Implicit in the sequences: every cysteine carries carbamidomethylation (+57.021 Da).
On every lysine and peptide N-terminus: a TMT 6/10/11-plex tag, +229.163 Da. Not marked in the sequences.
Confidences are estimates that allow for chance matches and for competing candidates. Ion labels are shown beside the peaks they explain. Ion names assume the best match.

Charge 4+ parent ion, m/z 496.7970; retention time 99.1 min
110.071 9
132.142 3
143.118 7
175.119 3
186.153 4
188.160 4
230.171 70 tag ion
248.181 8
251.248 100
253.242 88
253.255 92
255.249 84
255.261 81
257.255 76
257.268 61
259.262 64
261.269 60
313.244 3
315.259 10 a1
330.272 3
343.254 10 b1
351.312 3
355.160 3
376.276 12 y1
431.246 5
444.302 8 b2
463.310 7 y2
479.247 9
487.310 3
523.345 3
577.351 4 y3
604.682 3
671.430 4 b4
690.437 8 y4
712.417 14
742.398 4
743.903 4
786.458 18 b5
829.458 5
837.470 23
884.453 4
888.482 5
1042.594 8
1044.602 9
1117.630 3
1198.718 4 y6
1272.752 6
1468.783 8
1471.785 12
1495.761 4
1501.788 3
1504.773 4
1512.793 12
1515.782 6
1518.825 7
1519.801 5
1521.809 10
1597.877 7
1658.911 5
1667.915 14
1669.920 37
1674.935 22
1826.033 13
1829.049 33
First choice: LTLNDKEINSK with a sodium ion in place of a proton (+21.982 Da); the site is not settled - uncertain, 40%
Precursor neutral mass: 1983.159 Da

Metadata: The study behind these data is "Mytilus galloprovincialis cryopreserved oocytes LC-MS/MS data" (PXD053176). Species: Mytilus galloprovincialis. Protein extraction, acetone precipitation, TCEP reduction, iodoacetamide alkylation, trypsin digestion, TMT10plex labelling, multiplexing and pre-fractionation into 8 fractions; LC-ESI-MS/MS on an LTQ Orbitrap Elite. Enzymatic digestion was performed using trypsin. MS/MS acquired on LTQ Orbitrap Elite.